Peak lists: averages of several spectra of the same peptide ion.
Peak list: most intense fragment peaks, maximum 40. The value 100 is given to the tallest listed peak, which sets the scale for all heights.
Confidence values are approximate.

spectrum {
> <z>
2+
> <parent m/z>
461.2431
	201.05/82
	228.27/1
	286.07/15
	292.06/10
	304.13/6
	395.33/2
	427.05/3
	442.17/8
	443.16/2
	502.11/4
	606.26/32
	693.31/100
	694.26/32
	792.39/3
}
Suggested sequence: EVSFGVGAR (prob. 90%)
Modified residues: none
Intensity explained: 95%
Backbone bonds with an ion: 3 of 8
Residues the ladder does not order: F4-R9
Annotation: 201.05 a(2); 228.27 y(2)-H2O; 286.07 y(3)-NH3; 304.13 y(6)++; 442.17 y(5)-NH3; 443.16 y(5)-NH3 isotope; 502.11 b(5)-H2O; 606.26 y(6); 693.31 y(7); 694.26 y(7) isotope; 792.39 y(8)

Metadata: The biological material was derived from Zea mays. Fragmentation used: HCD. Fragments were measured at unit resolution, so match them within 0.5 m/z.